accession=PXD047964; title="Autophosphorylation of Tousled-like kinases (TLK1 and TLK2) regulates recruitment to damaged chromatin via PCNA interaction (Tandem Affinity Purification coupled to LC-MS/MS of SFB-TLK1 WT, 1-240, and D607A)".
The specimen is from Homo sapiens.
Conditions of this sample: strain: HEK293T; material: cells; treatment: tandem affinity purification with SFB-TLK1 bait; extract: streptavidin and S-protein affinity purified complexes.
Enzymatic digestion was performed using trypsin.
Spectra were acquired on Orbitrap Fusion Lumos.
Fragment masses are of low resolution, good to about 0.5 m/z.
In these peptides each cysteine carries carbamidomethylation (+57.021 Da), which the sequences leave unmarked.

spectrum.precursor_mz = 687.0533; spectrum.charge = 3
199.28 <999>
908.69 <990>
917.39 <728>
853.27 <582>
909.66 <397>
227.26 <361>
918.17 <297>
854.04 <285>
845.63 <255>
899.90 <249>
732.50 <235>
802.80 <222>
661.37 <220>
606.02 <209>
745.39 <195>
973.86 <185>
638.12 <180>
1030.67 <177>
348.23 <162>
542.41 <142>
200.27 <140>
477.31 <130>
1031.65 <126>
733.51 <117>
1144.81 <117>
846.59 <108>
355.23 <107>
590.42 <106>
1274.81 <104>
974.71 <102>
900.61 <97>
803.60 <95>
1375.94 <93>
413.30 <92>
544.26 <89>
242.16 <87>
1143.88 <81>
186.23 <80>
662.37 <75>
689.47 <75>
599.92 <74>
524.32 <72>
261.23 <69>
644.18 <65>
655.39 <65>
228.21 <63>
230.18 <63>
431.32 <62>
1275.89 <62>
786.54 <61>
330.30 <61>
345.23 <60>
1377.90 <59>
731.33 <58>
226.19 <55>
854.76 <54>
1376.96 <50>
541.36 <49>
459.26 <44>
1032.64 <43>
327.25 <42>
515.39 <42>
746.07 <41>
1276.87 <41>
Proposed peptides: none found
Measured neutral mass: 2058.138 Da